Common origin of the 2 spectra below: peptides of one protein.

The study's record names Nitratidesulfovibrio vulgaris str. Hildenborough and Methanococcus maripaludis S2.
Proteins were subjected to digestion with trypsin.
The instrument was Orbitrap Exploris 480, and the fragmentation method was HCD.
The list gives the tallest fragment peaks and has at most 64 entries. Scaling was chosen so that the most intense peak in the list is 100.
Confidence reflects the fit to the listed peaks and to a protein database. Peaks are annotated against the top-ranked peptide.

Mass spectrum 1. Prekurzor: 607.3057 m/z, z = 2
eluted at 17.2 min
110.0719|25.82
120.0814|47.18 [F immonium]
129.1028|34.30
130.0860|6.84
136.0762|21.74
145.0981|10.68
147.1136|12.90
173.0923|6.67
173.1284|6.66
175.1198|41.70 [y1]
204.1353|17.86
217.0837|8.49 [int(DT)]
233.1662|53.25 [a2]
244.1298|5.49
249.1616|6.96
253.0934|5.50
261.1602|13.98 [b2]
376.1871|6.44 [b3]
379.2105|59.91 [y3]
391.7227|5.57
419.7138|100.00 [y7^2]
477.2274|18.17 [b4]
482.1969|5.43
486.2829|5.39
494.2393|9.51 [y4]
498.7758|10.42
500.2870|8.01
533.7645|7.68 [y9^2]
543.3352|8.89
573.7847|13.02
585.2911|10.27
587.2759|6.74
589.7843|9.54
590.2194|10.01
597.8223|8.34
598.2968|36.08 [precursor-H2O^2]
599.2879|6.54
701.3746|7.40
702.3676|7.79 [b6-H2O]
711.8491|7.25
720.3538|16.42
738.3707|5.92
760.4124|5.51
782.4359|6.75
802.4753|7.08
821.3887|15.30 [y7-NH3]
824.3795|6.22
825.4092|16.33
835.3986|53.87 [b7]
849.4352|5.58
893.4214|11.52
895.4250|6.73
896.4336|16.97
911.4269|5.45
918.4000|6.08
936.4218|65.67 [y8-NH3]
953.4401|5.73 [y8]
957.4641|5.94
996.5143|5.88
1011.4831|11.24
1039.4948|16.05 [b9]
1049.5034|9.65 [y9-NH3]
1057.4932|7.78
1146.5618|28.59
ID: FIDTSRDGFR [99%]

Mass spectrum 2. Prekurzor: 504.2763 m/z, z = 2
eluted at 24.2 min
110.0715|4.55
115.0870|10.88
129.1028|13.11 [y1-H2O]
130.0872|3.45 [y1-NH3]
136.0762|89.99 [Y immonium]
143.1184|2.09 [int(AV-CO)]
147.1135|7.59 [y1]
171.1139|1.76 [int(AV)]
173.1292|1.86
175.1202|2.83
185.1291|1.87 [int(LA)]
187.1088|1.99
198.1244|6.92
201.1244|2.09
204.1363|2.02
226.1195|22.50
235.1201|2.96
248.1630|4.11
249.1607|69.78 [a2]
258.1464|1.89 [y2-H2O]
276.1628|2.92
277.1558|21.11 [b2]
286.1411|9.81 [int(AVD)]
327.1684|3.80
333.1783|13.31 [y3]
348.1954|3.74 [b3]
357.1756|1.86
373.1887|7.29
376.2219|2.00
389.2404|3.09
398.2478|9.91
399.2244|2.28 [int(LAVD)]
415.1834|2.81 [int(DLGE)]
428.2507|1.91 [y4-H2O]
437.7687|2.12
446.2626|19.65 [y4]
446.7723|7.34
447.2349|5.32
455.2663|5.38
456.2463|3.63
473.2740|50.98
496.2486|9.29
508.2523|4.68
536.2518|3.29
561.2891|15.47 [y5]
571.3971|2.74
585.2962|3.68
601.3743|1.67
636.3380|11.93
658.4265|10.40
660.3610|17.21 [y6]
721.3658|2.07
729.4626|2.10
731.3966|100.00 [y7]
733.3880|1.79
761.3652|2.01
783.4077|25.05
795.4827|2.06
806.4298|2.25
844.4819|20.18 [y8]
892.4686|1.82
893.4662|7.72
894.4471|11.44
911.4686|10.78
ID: YLAVDLGEK [99%]

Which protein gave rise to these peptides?
Enoyl-[acyl-carrier-protein] reductase [NADH] (fabI, Q72DY5, Nitratidesulfovibrio vulgaris).

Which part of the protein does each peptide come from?
FIDTSRDGFR (103-112), YLAVDLGEK (170-178).

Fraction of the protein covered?
They cover 7% of the protein, 19 of its 254 residues.